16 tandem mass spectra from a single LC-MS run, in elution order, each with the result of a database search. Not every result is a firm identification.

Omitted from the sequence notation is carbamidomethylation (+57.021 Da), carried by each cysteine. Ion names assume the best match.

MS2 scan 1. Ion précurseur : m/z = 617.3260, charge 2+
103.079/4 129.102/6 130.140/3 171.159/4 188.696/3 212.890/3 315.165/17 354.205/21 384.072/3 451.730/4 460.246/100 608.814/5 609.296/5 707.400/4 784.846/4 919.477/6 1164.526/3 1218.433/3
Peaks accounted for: y6 707.400 | y6^2 354.205 | y8 +PD 919.477 | y8^2 460.246 | b3 +KAD 315.165 | y8-17^2 451.730 | parent-17^2 608.814
Ranking:
1. KADPDAAHRPR	0.60

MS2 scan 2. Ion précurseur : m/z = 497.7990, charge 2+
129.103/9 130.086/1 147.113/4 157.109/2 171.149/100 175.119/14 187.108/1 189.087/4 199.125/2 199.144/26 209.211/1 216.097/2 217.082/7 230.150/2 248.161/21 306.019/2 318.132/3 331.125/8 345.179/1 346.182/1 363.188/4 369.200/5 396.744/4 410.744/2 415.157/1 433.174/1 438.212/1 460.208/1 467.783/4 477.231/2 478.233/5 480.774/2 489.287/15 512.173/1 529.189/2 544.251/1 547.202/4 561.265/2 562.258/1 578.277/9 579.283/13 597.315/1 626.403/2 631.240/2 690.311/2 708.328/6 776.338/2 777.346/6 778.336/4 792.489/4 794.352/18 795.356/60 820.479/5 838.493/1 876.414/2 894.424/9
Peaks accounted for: y1 +R 175.119 | y3 +GH 369.200 | y5 +VE 597.315 | y7 +LK 838.493 | b5 626.403 | b7 +GH 820.479 | b7^2 410.744 | y1-18 157.109 | a7 792.489 | parent-17^2 489.287
Ranking:
1. RLKVEGHR	0.90
Apparently also in the isolation window: VVSETNDTK (2+), giving y1 147.113 | b2 199.144 | y2 248.161 | y3 363.188 | y4 477.231 | y5 578.277 | y7 794.352

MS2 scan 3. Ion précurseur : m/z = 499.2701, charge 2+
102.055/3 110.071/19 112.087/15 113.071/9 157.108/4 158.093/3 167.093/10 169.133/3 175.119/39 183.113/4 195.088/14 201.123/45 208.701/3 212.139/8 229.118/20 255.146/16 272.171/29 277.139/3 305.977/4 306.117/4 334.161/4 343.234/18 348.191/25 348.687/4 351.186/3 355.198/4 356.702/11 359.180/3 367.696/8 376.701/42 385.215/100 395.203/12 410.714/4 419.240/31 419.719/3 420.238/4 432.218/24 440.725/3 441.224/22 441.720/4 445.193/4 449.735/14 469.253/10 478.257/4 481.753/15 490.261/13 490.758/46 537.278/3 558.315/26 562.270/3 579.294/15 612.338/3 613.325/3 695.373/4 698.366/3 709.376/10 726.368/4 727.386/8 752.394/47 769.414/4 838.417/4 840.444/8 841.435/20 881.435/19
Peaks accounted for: y1 +R 175.119 | y2 +P 272.171 | y3 +F 419.240 | y5^2 +HR 356.702 | y6 +G 769.414 | y6^2 385.215 | y7^2 +E 449.735 | b2 +VE 229.118 | b5 +GHR 579.294 | b6 +F 726.368 | y1-18 157.108 | y1-17 158.093 | y2-17 255.146 | y4-17 558.315 | y5-17 695.373 | y5-17^2 348.191 | y6-17 752.394 | y6-17^2 376.701 | y7-17 881.435 | y7-18^2 440.725 | y7-17^2 441.224 | b5-17 562.270 | a2 201.123 | parent-18^2 490.261 | parent-17^2 490.758 | internal GH-28 167.093 | internal GH 195.088 | internal GHR 351.186 | imm(E) 102.055 | imm(H) 110.071 | imm(R-17) 112.087
Ranking:
1. VEGHRFPR	0.99

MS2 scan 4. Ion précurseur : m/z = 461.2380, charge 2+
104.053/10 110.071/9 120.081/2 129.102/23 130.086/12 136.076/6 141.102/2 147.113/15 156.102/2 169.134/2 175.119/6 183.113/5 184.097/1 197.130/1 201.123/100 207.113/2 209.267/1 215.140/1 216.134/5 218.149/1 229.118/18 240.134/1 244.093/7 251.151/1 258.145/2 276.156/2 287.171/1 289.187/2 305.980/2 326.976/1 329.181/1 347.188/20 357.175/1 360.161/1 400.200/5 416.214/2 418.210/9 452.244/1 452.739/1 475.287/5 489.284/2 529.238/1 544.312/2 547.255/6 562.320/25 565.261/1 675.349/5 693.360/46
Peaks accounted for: y1 +K 147.113 | y2 +E 276.156 | y4 +KA 475.287 | y5 +S 562.320 | y6 +M 693.360 | b2 +DL 229.118 | b3 +M 360.161 | y1-18 129.102 | y1-17 130.086 | y2-18 258.145 | y3-18 329.181 | y5-18 544.312 | y6-18 675.349 | a2 201.123 | internal SK 216.134 | internal SKA 287.171 | internal SKAE 416.214 | internal MSKA 418.210 | imm(M) 104.053
Ranking:
1. DLMSKAEK	0.99

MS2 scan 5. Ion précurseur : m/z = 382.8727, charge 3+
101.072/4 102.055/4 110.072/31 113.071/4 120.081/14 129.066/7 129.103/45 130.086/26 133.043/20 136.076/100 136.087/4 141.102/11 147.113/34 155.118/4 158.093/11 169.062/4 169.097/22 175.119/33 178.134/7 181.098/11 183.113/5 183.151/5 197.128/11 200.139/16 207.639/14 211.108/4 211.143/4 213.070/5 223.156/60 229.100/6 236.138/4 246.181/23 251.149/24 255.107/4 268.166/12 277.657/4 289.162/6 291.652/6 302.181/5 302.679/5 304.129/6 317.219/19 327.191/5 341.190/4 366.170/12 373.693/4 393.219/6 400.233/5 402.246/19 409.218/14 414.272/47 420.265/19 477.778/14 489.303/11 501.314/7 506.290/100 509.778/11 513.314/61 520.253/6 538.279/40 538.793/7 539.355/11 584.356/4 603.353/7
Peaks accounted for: y1 +R 175.119 | y2 +N 289.162 | y3 +L 402.246 | y4 +V 501.314 | y8^2 509.778 | b2 +AG 129.066 | y1-17 158.093 | y5-64 584.356 | y8-64^2 477.778 | a2 101.072
Ranking:
1. AGDRVM(+15.99)VLNR	0.90

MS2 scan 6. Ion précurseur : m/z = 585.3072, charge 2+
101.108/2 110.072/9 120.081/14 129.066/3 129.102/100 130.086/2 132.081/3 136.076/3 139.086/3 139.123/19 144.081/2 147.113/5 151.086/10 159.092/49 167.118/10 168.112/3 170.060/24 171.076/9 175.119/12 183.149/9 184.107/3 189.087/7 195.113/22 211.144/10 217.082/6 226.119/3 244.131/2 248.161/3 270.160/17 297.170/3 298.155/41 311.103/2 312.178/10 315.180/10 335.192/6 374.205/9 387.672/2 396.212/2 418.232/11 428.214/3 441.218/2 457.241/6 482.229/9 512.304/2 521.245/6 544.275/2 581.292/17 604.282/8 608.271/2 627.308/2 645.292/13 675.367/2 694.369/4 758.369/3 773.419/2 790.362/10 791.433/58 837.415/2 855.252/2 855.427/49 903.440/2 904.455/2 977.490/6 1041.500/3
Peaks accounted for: y1 +K 147.113 | y2 +T 248.161 | y3 +S 335.192 | y4 +M(+15.99) 482.229 | y5 +Y 645.292 | y6 +L 758.369 | y7 +P 855.427 | y7^2 428.214 | y8 +W 1041.500 | b2 +KW 315.180 | y1-18 129.102 | y1-17 130.086 | y4-64 418.232 | y5-64 581.292 | y7-64 791.433 | y7-18 837.415 | b2-18 297.170 | b2-17 298.155 | b7-18 904.455 | a1 101.108 | internal PLY 374.205 | internal PLYM(+15.99) 521.245 | internal PLYM(+15.99)S 608.271 | imm(Y) 136.076 | imm(W) 159.092
Ranking:
1. KWPLYM(+15.99)STK	0.99
Apparently also in the isolation window: TDFDKNKIWYEHR (3+), giving y1 175.119 | b2 217.082 | y2 312.178 | y3 441.218 | y4 604.282 | y5 790.362 | y6 903.440

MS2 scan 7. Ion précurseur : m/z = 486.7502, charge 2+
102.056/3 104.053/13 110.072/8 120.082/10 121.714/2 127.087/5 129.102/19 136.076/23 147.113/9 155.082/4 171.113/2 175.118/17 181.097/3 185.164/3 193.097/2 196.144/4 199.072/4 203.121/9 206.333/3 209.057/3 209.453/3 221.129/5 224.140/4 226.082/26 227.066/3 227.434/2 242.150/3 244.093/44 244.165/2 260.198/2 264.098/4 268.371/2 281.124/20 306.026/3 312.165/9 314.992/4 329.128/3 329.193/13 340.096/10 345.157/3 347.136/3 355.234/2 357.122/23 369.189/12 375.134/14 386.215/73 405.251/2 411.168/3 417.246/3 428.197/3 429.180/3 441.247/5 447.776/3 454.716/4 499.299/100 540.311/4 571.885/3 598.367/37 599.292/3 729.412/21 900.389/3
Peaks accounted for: y1 +R 175.118 | y3 +PG 329.193 | y4 +G 386.215 | y5 +L 499.299 | y6 +V 598.367 | y7 +M 729.412 | b2 +EN 244.093 | b3 +M 375.134 | y3-17 312.165 | y4-17 369.189 | b2-18 226.082 | b2-17 227.066 | b3-18 357.122 | a1 102.056 | a3 347.136 | internal GP-28 127.087 | internal GP 155.082 | internal LG 171.113 | internal NMV 345.157 | imm(M) 104.053
Ranking:
1. ENMVLGPGR	0.99

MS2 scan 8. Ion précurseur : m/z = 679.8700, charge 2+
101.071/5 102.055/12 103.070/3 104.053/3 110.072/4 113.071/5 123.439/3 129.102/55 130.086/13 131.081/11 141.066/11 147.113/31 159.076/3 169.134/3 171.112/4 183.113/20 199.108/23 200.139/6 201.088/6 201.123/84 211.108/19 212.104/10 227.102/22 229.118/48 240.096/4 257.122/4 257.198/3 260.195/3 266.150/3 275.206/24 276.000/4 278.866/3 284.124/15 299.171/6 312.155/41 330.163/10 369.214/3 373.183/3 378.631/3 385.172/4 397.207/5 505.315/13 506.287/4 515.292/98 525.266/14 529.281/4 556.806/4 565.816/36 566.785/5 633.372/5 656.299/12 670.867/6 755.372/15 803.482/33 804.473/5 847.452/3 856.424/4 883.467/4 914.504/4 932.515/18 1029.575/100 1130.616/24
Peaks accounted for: y1 +K 147.113 | y2 +K 275.206 | y4 +MV 505.315 | y5 +Q 633.372 | y7 +GL 803.482 | y8 +E 932.515 | y9 +P 1029.575 | y9^2 515.292 | y10 +T 1130.616 | y10^2 565.816 | b2 +EV 229.118 | b3 +T 330.163 | y1-18 129.102 | y1-17 130.086 | y2-18 257.198 | y8-18 914.504 | y9-18^2 506.287 | y10-18^2 556.806 | b2-18 211.108 | b3-18 312.155 | a1 102.055 | a2 201.123 | parent-18^2 670.867 | internal GL 171.112 | internal TP 199.108 | internal PE 227.102 | internal PEG 284.124 | internal GLQ 299.171 | internal TPEG 385.172 | internal PEGL 397.207 | internal PEGLQ 525.266 | imm(Q) 101.071 | imm(M) 104.053
Ranking:
1. EVTPEGLQMVKK	0.99

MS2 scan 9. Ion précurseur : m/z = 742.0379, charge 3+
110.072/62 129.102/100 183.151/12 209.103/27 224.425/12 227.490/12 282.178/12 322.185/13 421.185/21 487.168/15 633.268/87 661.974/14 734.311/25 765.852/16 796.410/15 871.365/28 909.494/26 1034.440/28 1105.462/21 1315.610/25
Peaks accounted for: y3 +CNK 421.185 | y5 +PD 633.268 | y6 +T 734.311 | y7 +H 871.365 | y8 +Y 1034.440 | y9 +A 1105.462 | y11 +PL 1315.610 | y13^2 +SQ 765.852 | b8 909.494 | b14^2 796.410 | y1-18 129.102 | internal AH 209.103 | internal PLA 282.178 | internal AHL 322.185 | imm(H) 110.072
Ranking:
1. LKAHLMSQPLAYHTPDCNK	0.90

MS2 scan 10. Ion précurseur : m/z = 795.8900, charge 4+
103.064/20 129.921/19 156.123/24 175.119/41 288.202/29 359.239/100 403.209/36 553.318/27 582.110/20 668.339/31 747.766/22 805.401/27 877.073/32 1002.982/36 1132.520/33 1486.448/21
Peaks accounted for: y1 +R 175.119 | y4 +LHQ 553.318 | y5 +D 668.339 | y6 +H 805.401 | y6^2 403.209 | b18^2 1002.982
Ranking:
1. SAAREDDSIRPFKVETSDEEIHDLHQR	0.60

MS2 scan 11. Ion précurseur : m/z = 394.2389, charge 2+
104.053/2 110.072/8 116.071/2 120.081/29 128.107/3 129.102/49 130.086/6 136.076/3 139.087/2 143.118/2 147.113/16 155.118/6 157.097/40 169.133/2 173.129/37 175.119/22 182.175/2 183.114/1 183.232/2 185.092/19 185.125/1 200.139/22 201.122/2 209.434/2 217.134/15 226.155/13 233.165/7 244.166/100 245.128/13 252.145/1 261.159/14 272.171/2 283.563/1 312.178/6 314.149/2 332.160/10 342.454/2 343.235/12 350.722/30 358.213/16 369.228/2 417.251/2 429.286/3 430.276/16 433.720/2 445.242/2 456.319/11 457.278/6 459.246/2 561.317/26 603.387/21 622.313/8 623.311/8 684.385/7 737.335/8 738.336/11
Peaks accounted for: y1 +K 147.113 | y2 +P 244.166 | y3 +V 343.235 | y4 +L 456.319 | y5 +F 603.387 | y6^2 +P 350.722 | b2 +SP 185.092 | b3 +F 332.160 | b4 +L 445.242 | y1-18 129.102 | y1-17 130.086 | y2-18 226.155 | b3-18 314.149 | a2 157.097 | a4 417.251 | internal PF-28 217.134 | internal FL-28 233.165 | internal PF 245.128 | internal FL 261.159 | internal PFL 358.213 | internal PFLV 457.278 | imm(F) 120.081
Ranking:
1. SPFLVPK	0.99

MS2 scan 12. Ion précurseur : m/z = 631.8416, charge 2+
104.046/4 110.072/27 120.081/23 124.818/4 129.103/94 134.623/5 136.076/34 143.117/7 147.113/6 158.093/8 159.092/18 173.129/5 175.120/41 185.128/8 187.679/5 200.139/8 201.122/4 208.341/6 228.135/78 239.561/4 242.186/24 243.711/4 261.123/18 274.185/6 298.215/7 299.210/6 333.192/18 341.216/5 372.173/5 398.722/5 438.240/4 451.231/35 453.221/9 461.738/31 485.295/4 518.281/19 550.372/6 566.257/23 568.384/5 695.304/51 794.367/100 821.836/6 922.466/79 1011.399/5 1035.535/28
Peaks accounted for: y1 +R 175.120 | y3 +FE 451.231 | y4 +D 566.257 | y5 +E 695.304 | y6 +V 794.367 | y7 +K 922.466 | y7^2 461.738 | y8 +L 1035.535 | y8^2 518.281 | b3 +GGI 228.135 | b4 +L 341.216 | b6 +KV 568.384 | y1-17 158.093 | y7-17^2 453.221 | b6-18 550.372 | a3 200.139 | internal LK 242.186 | imm(F) 120.081
Ranking:
1. GGILKVEDFER	0.99

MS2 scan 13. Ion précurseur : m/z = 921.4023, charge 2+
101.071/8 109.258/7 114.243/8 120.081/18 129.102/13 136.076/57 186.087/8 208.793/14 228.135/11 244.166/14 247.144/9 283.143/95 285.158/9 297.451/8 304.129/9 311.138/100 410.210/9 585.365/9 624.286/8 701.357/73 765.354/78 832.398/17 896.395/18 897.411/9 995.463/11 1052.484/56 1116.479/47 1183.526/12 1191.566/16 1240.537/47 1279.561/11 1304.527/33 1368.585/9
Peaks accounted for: y7 765.354 | y8 +M 896.395 | y10 +GY 1116.479 | y12 +GM 1304.527 | b2 +YF 311.138 | b3 +V 410.210 | y7-64 701.357 | y8-64 832.398 | y9-64 995.463 | y10-64 1052.484 | y11-64 1183.526 | y12-64 1240.537 | a2 283.143 | internal QG 186.087 | internal VQ 228.135 | internal FV 247.144 | imm(Q) 101.071 | imm(F) 120.081 | imm(Y) 136.076
Ranking:
1. YFVQGMGYMPSASM(+15.99)TR	0.90

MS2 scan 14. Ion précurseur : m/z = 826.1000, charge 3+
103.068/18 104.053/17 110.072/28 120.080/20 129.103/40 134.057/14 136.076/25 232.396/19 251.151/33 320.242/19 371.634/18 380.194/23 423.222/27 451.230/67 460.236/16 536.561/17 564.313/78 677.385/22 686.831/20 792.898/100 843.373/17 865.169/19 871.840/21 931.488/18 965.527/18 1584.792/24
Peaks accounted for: y13 1584.792 | y13^2 792.898 | b2 +IH 251.151 | b3 +E 380.194 | b4 +A 451.230 | b5 +I 564.313 | y1-18 129.103 | internal PPID 423.222 | imm(H) 110.072 | imm(F) 120.080 | imm(Y) 136.076
Ranking:
1. IHEAIIQSPPIDYFDVFKESK	0.90

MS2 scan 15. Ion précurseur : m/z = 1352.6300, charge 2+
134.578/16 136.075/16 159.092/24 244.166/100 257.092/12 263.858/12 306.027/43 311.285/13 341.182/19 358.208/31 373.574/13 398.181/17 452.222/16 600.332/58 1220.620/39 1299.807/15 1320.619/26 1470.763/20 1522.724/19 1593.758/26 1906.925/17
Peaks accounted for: y2 +PK 244.166 | y3 +N 358.208 | y5 +LE 600.332 | y11 1220.620 | y13 +HI 1470.763 | b3 +NPW 398.181 | y3-17 341.182 | parent-64^2 1320.619 | imm(Y) 136.075 | imm(W) 159.092
Ranking:
1. NPWSMDENLM(+15.99)HISYEAGILENPK	0.45
2. NPWSM(+15.99)DENLMHISYEAGILENPK	0.45
The fragments leave the site open.

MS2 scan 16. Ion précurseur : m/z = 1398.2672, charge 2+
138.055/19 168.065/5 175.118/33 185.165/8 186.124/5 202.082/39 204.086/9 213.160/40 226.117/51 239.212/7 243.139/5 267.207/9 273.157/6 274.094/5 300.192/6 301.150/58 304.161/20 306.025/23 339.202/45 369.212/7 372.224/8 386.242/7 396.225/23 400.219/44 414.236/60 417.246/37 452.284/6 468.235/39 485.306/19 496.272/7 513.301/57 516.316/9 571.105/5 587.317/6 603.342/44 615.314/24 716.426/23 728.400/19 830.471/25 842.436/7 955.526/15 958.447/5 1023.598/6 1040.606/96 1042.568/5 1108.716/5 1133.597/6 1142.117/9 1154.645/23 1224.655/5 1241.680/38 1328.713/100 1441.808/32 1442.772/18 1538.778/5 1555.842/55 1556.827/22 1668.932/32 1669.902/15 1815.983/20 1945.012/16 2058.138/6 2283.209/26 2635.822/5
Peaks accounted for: y1 +R 175.118 | y2 +E 304.161 | y3 +L 417.246 | y4 +V 516.316 | y5 +S 603.342 | y6 +L 716.426 | y7 +N 830.471 | y9 +PL 1040.606 | y10 +N 1154.645 | y11 +S 1241.680 | y12 +S 1328.713 | y13 +L 1441.808 | y14 +N 1555.842 | y15 +L 1668.932 | y16 +F 1815.983 | y17 +E 1945.012 | y18 +L 2058.138 | y20 +PQ 2283.209 | y20^2 1142.117 | b2 +IV 213.160 | b3 +S 300.192 | b4 +N 414.236 | b5 +V 513.301 | y3-17 400.219 | y9-17 1023.598 | y11-17 1224.655 | y20-17^2 1133.597 | b4-18 396.225 | b5-17 496.272 | a2 185.165 | a4 386.242 | a5 485.306 | internal SN 202.082 | internal PQ 226.117 | internal VSN 301.150 | internal PQL 339.202 | internal PQLEF 615.314 | internal PQLEFL 728.400
Ranking:
1. IVSNVPQLEFLNLSSNPLNLSVLER	0.99

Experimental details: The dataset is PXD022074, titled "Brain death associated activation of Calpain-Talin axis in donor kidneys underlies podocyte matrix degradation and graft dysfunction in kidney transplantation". The specimen is from Homo sapiens. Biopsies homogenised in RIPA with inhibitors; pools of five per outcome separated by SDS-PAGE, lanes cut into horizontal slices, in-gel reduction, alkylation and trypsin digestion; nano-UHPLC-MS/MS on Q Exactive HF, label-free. Sample conditions: run type: fraction series; material: kidney cortex biopsy, pooled; fraction: gel slice 14. The digesting enzyme was trypsin. Spectra were acquired on Q Exactive HF.